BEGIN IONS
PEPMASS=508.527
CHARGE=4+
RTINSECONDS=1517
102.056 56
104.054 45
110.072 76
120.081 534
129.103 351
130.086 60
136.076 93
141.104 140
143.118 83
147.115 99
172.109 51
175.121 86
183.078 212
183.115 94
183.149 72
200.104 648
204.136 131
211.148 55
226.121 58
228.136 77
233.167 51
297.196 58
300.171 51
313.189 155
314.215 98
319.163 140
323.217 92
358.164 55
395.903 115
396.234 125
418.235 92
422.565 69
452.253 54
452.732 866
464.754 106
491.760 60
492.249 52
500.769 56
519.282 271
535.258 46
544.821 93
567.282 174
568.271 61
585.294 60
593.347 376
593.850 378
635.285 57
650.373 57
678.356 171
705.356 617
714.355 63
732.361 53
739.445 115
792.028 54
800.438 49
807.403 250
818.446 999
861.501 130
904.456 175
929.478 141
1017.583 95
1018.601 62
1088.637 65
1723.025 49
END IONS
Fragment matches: imm E at 102.056 | imm F at 120.081 | y1-H2O at 129.103 | y1-NH3 at 130.086 | y1 at 147.115 | internal-PAG at 226.121 | b2 at 228.136 | y5-H2O^2+ at 314.215 | y5^2+ at 323.217 | internal-LED at 358.164 | y11^3+ at 395.903 | y11^3+ iso1 at 396.234 | b4-H2O at 452.253 | y10^2+ at 544.821 | b5-H2O at 567.282 | b5-NH3 at 568.271 | b5 at 585.294 | y11^2+ at 593.347 | y11^2+ iso1 at 593.850 | y12^2+ at 650.373 | b6-H2O at 714.355 | b6 at 732.361 | y7 at 861.501 | y9 at 1017.583 | y10 at 1088.637
Sequence: QVLEDFNPAGVTDEKLKK (very strong, 99%)
Intensity explained: 34% | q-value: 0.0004 | Protein match: TolC family protein (C3Y92_01715, A0A4P6HH02) | Protein positions: 345-362 | Measured neutral mass: 2030.079 Da

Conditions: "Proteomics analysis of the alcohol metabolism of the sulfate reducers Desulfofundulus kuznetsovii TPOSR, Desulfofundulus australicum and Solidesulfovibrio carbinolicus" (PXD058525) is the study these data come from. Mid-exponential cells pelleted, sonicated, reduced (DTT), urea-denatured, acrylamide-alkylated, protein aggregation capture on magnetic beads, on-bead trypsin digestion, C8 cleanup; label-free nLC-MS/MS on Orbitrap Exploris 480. For digestion, trypsin was used. Which instrument and fragmentation? Orbitrap Exploris 480 and HCD.